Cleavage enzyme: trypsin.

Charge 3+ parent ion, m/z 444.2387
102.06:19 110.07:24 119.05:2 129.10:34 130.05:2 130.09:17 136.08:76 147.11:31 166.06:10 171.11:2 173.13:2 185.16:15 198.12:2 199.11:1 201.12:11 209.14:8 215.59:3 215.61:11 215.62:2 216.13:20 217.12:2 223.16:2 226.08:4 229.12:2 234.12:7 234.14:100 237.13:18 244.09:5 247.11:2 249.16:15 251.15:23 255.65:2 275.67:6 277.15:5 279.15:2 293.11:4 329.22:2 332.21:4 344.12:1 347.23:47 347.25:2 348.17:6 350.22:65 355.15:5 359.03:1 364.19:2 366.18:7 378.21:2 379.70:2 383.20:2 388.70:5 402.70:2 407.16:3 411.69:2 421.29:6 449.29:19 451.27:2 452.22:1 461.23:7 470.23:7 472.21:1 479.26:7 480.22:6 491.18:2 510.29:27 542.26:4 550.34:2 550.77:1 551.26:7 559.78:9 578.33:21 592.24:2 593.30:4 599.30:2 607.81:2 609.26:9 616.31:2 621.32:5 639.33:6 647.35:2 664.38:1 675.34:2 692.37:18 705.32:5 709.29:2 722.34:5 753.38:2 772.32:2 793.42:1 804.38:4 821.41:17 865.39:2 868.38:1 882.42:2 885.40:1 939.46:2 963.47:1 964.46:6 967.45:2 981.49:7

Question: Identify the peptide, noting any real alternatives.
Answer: VIHVENEYISK (prob. 0.99)

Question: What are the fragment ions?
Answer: y2 at 234.14, immonium Y at 136.08, b3 at 350.22, y3 at 347.23, y1-H2O at 129.10, y1 at 147.11, y4 at 510.29, immonium H at 110.07, int IH at 251.15, b5 at 578.33, y2-H2O at 216.13, b4 at 449.29, immonium E at 102.06, int HV at 237.13, b6 at 692.37, y1-NH3 at 130.09, b7 at 821.41, int YI-CO at 249.16, a2 at 185.16, int IS at 201.12, y9²⁺ at 559.78, int HV-CO at 209.14, int HVE at 366.18, int IHVE at 479.26, y9-NH3²⁺ at 551.26, y8 at 981.49, y8-NH3 at 964.46, int HVE-H2O at 348.17, int HVEN at 480.22, y5 at 639.33, a4 at 421.29, int EN at 244.09, int YI at 277.15, y5-H2O at 621.32, b7-NH3 at 804.38, int EN-H2O at 226.08, b3-H2O at 332.21, int EY at 293.11, int NEY at 407.16, int IH-CO at 223.16, y7 at 882.42, y2-NH3 at 217.12, y7-NH3 at 865.39, a5 at 550.34, y10²⁺ at 616.31, int VE at 229.12, y6 at 753.38, y3-H2O at 329.22, b6-NH3 at 675.34, y4²⁺ at 255.65, b7-NH3²⁺ at 402.70, int IS-CO at 173.13, y10-NH3²⁺ at 607.81, b8-NH3 at 967.45, int YIS at 364.19, y9-H2O²⁺ at 550.77, y8-H2O at 963.47, a6 at 664.38, int VENE at 472.21, a7 at 793.42

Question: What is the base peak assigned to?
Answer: The signal at m/z 234.14 is annotated y2: the last 2 residues (SK), charge 1+.

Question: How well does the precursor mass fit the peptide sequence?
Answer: The calculated value is m/z 444.2382, and the resulting error is +1.1 ppm.